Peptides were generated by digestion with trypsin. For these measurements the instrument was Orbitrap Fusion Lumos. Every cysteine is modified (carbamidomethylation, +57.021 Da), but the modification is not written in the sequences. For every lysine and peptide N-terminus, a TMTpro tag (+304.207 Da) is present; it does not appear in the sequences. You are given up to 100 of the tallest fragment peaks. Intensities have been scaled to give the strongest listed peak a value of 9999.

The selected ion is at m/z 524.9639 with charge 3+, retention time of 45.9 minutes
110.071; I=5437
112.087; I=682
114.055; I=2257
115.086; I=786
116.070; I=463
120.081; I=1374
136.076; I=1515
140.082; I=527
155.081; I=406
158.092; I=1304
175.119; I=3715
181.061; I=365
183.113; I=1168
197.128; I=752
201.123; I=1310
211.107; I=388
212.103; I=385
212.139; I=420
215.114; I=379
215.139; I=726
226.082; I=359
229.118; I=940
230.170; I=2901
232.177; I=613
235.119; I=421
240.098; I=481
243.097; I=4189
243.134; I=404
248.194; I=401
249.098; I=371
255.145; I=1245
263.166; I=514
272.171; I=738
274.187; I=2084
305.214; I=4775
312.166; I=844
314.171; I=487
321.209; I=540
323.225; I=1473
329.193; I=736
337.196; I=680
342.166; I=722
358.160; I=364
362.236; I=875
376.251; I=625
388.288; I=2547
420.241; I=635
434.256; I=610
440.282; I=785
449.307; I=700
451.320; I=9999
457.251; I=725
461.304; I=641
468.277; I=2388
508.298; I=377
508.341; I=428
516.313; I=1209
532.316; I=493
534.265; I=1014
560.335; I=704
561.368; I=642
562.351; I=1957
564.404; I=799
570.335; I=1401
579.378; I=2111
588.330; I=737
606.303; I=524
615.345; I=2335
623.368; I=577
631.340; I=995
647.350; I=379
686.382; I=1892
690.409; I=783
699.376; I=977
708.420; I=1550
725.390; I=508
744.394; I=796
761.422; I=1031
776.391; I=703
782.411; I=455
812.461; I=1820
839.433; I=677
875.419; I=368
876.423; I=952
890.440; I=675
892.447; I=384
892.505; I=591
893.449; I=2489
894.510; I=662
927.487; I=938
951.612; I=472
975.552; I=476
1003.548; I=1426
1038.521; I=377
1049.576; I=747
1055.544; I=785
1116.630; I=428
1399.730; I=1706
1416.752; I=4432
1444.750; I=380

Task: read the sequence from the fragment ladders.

The precursor at m/z 524.9639, charge 3+, has a neutral mass of 1571.870 Da.

y series from the C-terminal end, starting value H2O + H+ (19.018):
y1 175.119: +156.101 = R
y2 272.171: +97.052 = P
y3 329.193: +57.022 = G
y4 457.251: +128.058 = Q
y5 570.335: +113.084 = L/I
y6 699.376: +129.041 = E
y7 812.461: +113.085 = L/I
y8 927.487: +115.026 = D
y9 1055.544: +128.057 = Q
Whole peptide (MH+) minus the last y ion: 517.33 = a gap consistent with G + R, or N + V, after taking off the terminal +304.21

Reading the b ions from the N-terminus, with a proton (1.007) as the start:
b1 362.236: +361.229 = G with the terminal +304.21
b? 761.422: +399.186 = a stretch of undetermined residues
b? 1003.548: +242.126 = a gap consistent with E + L/I
b? 1116.630: +113.082 = L/I

Across the two ladders, b 362.236 to the complement of y 1055.544: 156.10 = R

With a calculated mass of 1571.870 Da, GRQDLEIQGPR is the matched peptide. The ladders do not distinguish L from I.

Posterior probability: 0.99
Identified fragments:
immonium R-17 112.087
y(1)-17 158.092
y(1) 175.119
y(2)-17 255.145
y(2) 272.171
cleaved tag 305.214
y(3)-17 312.166
y(3) 329.193
b(1) 362.236
y(4) 457.251
y(5) 570.335
y(6) 699.376
b(4)-17 744.394
b(4) 761.422
y(7) 812.461
y(8) 927.487
a(6) 975.552
b(6) 1003.548
y(9)-17 1038.521
y(9) 1055.544
b(7) 1116.630